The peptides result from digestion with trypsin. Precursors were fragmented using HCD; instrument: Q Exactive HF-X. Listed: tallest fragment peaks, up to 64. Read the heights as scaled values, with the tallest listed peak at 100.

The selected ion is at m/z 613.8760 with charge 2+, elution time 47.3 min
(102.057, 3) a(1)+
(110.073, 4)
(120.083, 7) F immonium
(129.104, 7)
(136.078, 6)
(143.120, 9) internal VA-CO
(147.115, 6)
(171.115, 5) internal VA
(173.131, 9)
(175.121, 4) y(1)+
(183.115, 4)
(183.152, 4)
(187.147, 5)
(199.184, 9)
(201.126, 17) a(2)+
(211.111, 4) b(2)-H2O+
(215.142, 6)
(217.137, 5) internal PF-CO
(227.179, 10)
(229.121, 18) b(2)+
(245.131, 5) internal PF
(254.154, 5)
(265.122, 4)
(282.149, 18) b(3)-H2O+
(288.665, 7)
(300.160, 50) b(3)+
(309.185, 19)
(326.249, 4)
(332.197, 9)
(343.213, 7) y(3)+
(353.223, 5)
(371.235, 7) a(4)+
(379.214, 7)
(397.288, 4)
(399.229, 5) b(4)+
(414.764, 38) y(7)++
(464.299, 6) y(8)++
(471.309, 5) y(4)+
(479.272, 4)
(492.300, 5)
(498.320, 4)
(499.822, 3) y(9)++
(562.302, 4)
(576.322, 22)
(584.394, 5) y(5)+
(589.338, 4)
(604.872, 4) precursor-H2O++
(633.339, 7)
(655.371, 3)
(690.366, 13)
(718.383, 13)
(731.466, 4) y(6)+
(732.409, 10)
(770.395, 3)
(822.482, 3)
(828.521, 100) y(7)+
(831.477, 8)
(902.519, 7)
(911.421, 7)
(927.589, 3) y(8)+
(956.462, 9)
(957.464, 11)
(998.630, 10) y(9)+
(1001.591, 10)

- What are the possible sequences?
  {"EVAVPFLKPAR": "99%"}

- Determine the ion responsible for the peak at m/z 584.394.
  The signal at m/z 584.394 corresponds to y(5)+, namely the last 5 residues (LKPAR), charge 1+.

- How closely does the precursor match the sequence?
  m/z calculated: 613.8664. Resulting error: +15.6 ppm.

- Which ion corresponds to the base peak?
  The m/z 828.521 peak is y(7)+, meaning the last 7 residues (PFLKPAR), charge 1+.